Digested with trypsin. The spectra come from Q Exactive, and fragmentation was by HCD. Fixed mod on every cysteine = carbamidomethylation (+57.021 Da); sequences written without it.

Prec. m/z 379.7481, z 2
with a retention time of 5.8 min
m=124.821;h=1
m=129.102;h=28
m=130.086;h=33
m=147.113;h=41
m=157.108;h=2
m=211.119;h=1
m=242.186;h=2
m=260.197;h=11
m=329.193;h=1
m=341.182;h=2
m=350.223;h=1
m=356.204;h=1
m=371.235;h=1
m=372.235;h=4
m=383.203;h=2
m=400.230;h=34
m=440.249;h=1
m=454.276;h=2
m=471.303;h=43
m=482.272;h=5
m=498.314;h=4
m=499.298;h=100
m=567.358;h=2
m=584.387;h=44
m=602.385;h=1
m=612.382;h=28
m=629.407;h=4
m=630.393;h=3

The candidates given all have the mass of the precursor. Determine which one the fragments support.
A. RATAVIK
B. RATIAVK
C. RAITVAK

A, i.e. RATAVIK. Matched fragment ions of the b and y series: 7 for A, 4 for B and 3 for C.

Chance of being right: 0.99
Peak assignments: 499.298 (b5), 584.387 (a6), 471.303 (a5), 147.113 (y1), 400.230 (b4), 130.086 (y1-17), 129.102 (y1-18), 612.382 (b6), 260.197 (y2), 482.272 (b5-17), 372.235 (a4), 242.186 (y2-18), 383.203 (b4-17), 329.193 (b3), 371.235 (precursor-17^2), 602.385 (y6), 211.119 (b2-17)